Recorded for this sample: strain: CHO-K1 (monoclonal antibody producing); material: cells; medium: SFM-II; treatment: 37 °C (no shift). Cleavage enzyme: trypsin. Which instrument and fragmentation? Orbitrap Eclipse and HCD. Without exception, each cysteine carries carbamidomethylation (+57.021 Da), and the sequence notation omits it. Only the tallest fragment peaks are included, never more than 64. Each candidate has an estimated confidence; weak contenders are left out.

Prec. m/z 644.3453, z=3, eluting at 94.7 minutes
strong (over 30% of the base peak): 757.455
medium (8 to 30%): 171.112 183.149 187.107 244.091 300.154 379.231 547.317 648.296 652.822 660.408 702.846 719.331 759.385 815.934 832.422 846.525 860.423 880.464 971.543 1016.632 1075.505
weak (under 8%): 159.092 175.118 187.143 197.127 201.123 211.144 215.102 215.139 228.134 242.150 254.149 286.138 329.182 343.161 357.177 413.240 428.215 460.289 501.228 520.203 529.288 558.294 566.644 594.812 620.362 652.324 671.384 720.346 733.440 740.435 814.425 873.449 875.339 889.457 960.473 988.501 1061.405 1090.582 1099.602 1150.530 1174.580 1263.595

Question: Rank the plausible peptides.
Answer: AKDDAFALQDVPLSSVVR
Estimated confidence: 99%

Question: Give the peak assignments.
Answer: {"175.118": "y1", "460.289": "y4", "547.317": "y5", "660.408": "y6", "757.455": "y7", "379.231": "y7++", "971.543": "y9", "1099.602": "y10", "501.228": "b5", "648.296": "b6", "719.331": "b7", "832.422": "b8", "960.473": "b9", "1075.505": "b10", "1174.580": "b11", "740.435": "y7-NH3", "183.149": "PL-CO internal", "187.107": "SV internal", "197.127": "VP internal", "201.123": "LS internal", "211.144": "PL internal", "215.102": "DV internal", "242.150": "LQ internal", "244.091": "QD internal", "343.161": "QDV internal", "357.177": "LQD internal", "428.215": "ALQD internal"}
Likely co-fragmented peptide: ATVGILITTIASK [z=2] - b4 329.182, y6 620.362, y7 733.440, y8 846.525, y10 1016.632